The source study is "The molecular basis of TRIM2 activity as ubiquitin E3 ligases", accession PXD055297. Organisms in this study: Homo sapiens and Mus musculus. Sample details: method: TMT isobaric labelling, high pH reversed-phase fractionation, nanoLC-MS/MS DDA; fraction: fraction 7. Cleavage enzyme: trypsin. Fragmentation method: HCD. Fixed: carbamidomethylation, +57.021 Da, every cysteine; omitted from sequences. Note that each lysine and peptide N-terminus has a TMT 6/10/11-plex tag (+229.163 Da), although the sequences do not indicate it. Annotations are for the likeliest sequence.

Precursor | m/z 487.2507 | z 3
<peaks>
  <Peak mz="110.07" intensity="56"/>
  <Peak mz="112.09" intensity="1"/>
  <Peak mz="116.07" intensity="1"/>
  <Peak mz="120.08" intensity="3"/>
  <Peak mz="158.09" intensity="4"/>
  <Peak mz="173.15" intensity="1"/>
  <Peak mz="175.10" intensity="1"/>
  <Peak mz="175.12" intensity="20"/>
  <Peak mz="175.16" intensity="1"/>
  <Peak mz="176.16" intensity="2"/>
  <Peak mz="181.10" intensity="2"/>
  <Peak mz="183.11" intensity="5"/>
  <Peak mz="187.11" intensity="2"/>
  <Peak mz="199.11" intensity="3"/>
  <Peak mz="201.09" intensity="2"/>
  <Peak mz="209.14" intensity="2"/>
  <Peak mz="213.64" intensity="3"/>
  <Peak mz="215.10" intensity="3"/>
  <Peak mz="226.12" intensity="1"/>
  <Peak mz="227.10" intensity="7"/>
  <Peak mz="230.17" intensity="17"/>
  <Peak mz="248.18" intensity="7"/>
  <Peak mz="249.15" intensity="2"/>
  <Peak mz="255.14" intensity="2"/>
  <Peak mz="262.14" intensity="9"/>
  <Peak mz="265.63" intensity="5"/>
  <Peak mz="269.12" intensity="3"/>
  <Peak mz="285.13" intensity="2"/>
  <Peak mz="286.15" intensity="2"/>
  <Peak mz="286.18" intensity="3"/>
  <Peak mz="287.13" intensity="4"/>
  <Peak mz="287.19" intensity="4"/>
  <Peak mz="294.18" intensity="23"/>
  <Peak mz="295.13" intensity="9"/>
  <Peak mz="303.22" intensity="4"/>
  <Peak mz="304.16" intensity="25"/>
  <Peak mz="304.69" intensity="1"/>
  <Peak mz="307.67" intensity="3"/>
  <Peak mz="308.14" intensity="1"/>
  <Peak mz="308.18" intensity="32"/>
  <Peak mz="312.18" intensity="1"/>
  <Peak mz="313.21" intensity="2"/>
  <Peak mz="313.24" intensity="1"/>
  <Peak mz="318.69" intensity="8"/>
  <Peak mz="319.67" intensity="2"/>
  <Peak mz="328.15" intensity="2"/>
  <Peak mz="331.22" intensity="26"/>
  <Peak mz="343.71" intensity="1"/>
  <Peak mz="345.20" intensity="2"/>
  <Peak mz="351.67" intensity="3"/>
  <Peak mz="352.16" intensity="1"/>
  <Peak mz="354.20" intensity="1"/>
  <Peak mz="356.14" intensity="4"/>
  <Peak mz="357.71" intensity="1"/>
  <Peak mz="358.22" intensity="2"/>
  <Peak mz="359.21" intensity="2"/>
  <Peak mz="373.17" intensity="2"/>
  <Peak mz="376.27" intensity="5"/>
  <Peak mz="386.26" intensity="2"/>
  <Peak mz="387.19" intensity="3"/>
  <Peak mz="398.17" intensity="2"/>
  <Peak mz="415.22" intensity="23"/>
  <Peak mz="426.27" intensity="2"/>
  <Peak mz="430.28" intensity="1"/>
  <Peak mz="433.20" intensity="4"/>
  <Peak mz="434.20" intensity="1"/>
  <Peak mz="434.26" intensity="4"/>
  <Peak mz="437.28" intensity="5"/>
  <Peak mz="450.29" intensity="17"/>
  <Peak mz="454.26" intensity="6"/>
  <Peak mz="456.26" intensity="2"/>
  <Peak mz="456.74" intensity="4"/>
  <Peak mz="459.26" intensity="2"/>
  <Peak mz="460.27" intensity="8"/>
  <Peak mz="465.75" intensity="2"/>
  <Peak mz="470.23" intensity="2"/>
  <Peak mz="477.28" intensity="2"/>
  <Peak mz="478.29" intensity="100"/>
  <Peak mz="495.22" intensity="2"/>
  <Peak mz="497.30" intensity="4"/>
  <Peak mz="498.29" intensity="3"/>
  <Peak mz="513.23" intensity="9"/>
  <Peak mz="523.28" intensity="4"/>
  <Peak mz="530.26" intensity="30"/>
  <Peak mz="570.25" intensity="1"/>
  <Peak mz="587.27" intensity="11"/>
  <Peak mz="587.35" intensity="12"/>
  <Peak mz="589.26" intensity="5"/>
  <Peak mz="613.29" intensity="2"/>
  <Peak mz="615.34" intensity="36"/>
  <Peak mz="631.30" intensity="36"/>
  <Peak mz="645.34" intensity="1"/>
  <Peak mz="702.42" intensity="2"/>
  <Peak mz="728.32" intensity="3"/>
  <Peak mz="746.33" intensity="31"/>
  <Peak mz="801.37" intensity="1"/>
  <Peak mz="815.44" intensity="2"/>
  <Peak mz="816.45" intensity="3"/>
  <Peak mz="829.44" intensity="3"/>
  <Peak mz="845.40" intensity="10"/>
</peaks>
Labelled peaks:
m/z 110.07: H immonium
m/z 112.09: R-NH3 immonium
m/z 120.08: F immonium
m/z 158.09: y1-NH3
m/z 175.12: y1
m/z 181.10: internal TP-H2O
m/z 187.11: internal VD-CO
m/z 199.11: internal TP
m/z 215.10: internal VD
m/z 227.10: internal PE
m/z 230.17: tag ion
m/z 265.63: y4^2
m/z 285.13: internal FH
m/z 286.15: y2-H2O
m/z 287.13: y2-NH3
m/z 303.22: a1
m/z 304.16: y2
m/z 308.18: b3^2
m/z 328.15: internal TPE
m/z 331.22: b1
m/z 352.16: internal HVD
m/z 356.14: internal PEE
m/z 357.71: b4^2
m/z 415.22: b5^2
m/z 433.20: y3
m/z 450.29: a2
m/z 456.74: b6-H2O^2
m/z 460.27: b2-H2O
m/z 478.29: b2
m/z 513.23: y4-NH3
m/z 530.26: y4
m/z 587.35: a3
m/z 613.29: y5-H2O
m/z 615.34: b3
m/z 631.30: y5
m/z 728.32: y6-H2O
m/z 746.33: y6
m/z 829.44: b5
m/z 845.40: y7
Rank 1: TFHVDTPEER
Reliability: secure, 99%
PTMs: only the fixed ones | Elemental formula: C61[13C]4H99N16[15N]O21 | Calculated mass: 1458.7306 Da | Intensity explained: 74% | Bond coverage: 9 of 9 | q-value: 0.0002